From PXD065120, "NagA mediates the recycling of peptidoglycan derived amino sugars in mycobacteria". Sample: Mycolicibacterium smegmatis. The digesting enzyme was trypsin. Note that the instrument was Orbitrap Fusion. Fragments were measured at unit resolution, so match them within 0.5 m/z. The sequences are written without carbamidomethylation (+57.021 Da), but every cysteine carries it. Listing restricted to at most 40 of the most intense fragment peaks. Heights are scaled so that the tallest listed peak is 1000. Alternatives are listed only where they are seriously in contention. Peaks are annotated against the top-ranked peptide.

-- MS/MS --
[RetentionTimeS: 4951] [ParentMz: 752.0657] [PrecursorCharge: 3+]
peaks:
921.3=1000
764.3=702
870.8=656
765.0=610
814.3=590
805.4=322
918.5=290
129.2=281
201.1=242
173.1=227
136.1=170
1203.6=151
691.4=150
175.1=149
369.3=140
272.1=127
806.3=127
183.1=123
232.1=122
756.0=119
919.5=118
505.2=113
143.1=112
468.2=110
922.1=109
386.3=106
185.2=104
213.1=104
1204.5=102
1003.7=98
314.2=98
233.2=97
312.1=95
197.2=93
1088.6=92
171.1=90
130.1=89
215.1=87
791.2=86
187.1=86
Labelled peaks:
mz,ion
129.2,b2+
136.1,Imm-Y
175.1,y1+
272.1,y2+
764.3,y13++
805.4,y14-NH3++ or y14-H2O++
814.3,y14++
870.8,y15++
921.3,y16++
ID: GADGLTLVPYLEGERSPNLPR
Assignment confidence: highly likely, 90%
Modified residues: none
Chemical formula: C99H160N28O32
Precursor error: -0.0 ppm
Explained intensity: 48%
Cleavages seen: 7 of 20
Measured neutral mass: 2253.175 Da
Residues the ladder does not order: G1-A2, D3-L5, P9-L19